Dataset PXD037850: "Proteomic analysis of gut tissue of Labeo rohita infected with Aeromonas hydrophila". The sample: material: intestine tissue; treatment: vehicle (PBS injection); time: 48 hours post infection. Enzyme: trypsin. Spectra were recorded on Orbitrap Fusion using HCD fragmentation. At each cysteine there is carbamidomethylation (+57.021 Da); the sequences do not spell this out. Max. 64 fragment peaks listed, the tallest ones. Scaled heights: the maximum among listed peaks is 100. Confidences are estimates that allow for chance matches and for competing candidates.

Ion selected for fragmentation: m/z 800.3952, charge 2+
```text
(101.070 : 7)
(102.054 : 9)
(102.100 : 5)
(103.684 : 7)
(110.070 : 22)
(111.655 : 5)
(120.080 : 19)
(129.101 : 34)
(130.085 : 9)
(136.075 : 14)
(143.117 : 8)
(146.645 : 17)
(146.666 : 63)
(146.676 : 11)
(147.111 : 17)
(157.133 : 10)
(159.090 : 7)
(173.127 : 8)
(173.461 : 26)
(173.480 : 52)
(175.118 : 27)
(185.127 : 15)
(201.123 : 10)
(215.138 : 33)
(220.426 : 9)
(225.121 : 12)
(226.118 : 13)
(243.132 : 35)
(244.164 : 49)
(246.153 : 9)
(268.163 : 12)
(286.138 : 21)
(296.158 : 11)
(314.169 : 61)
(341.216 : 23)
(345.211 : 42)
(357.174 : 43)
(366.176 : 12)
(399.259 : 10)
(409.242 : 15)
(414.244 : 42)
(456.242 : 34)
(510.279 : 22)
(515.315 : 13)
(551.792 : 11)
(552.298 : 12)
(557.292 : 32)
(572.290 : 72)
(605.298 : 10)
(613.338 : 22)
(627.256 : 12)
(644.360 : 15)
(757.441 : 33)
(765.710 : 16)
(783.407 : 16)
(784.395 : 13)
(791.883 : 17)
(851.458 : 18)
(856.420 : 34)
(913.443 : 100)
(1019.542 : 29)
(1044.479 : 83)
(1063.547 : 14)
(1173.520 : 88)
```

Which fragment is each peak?
y1 at 175.118; y2 at 246.153; y4 at 414.244; y6 at 613.338; y9 at 856.420; y10 at 913.443; y11 at 1044.479; y12 at 1173.520; b2 at 243.132; b3 at 314.169; b2-H2O at 225.121; b3-H2O at 296.158; b4-H2O at 409.242; a1 at 102.054; a2 at 215.138; Imm-Q at 101.070

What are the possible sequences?
1. ELAIEMGGGEAQPAAR (prob. 99%)

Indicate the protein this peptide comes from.
Kunitz-type U19-barytoxin-Tl1a (H4Q32_018330, A0ABQ8LC14), residues 220 to 235.

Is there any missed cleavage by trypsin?
No.

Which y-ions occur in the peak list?
y1, y2, y4, y6, y9, y10, y11 and y12.

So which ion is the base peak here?
The m/z 913.443 peak is y10, meaning the last 10 residues (GGGEAQPAAR), charge 1+.